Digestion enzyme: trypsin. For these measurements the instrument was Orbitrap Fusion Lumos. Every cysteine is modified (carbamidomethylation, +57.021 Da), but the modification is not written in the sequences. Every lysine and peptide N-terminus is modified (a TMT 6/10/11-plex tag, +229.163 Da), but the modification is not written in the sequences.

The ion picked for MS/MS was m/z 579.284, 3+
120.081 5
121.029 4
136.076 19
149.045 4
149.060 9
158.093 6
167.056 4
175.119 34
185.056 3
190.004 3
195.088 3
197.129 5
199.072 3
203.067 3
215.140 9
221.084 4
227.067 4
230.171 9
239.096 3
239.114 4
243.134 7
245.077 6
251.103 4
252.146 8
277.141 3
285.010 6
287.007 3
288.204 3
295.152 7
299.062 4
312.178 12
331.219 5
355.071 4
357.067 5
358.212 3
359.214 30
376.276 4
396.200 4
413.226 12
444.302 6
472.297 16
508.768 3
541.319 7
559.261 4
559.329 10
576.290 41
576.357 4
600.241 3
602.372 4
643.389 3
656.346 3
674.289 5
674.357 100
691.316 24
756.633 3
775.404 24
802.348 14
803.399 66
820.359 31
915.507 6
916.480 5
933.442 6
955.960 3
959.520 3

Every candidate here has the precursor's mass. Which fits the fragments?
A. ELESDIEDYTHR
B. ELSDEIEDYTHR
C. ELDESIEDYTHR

B

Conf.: very strong
Matched peaks: {"136.076": "immonium Y", "158.093": "y1-NH3", "175.119": "y1", "185.056": "internal SD-H2O", "203.067": "internal SD", "215.140": "internal EI-CO", "227.067": "internal DE-H2O", "230.171": "intact tag", "239.114": "internal TH", "243.134": "internal EI", "245.077": "internal DE", "295.152": "y2-NH3", "312.178": "y2", "331.219": "a1", "359.214": "b1", "396.200": "y3-NH3", "413.226": "y3", "444.302": "a2", "472.297": "b2", "541.319": "b3-H2O", "559.261": "y4-NH3", "559.329": "b3", "576.290": "y4", "656.346": "b4-H2O", "674.289": "y5-NH3", "674.357": "b4", "691.316": "y5", "775.404": "a5", "802.348": "y6-H2O", "803.399": "b5", "820.359": "y6", "916.480": "b6", "933.442": "y7"}